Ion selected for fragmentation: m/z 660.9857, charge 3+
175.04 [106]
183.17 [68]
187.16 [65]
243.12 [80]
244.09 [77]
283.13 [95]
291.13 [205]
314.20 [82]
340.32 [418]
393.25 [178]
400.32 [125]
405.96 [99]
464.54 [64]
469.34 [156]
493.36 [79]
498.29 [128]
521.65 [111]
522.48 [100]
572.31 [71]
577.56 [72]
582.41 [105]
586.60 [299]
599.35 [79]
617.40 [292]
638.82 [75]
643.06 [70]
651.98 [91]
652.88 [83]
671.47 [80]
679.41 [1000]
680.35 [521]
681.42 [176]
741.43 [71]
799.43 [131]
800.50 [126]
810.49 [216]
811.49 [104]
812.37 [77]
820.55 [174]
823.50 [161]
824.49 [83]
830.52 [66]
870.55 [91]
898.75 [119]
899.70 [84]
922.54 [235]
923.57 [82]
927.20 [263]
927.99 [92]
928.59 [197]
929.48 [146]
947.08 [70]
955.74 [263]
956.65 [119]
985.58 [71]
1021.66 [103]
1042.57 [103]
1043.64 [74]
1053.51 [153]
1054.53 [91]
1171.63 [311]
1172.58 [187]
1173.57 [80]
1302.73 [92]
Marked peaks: y1 175.04; b4 243.12; a5 314.20; y5++ 340.32; b9++ 400.32; y6++ 405.96; y3 469.34; b11++ 493.36; b6 498.29; y4 582.41; b13++ 586.60; y16+++ 599.35; b14-H2O++ 643.06; b14++ 651.98; y5 679.41; y5 isotope 680.35; b9 799.43; y6 810.49; y6 isotope 811.49; y14++ 820.55; y16++ 898.75; y7-NH3 922.54; y7-NH3 isotope 923.57; y17++ 927.20; b10 928.59; b10 isotope 929.48; y18++ 955.74; b11 985.58; b12 1042.57; b12 isotope 1043.64; y9 1053.51; y9 isotope 1054.53; b13 1171.63; b13 isotope 1172.58; b14 1302.73
Sequence: AGGGVRPGFEGGQ[Deamidated]MPLYMR
Confidence: 98%
Not ruled out: -
PTMs: deamidation on Q13 | Chemical formula: C86H133N25O25S2 | Monoisotopic mass: 1979.9346 Da | Precursor mass error: +0.3 ppm | Intensity explained: 68% | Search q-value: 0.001 | Source protein: Large ribosomal subunit protein uL15 (rplO, B8I7Z8) | Residues: 42-60 | Organism: Ruminiclostridium cellulolyticum | Observed mass: 1979.935 Da | Stretches of unproven order: P7-F9, Y17-M18

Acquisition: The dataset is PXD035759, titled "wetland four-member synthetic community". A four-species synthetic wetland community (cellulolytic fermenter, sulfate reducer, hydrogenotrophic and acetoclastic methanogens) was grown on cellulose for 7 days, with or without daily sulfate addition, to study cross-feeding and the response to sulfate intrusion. Conditions of this sample: organism: Ruminiclostridium cellulolyticum + Desulfovibrio vulgaris + Methanospirillum hungatei + Methanosaeta concilii; strain: H10 + Hildenborough + JF-1 + GP6; material: cells (quad-culture cell pellet); medium: modified VM medium with 10 g/L cellulose. Digestion of the proteins employed trypsin. Acquisition: HCD on LTQ Orbitrap Elite. Fragment masses are of low resolution, good to about 0.5 m/z.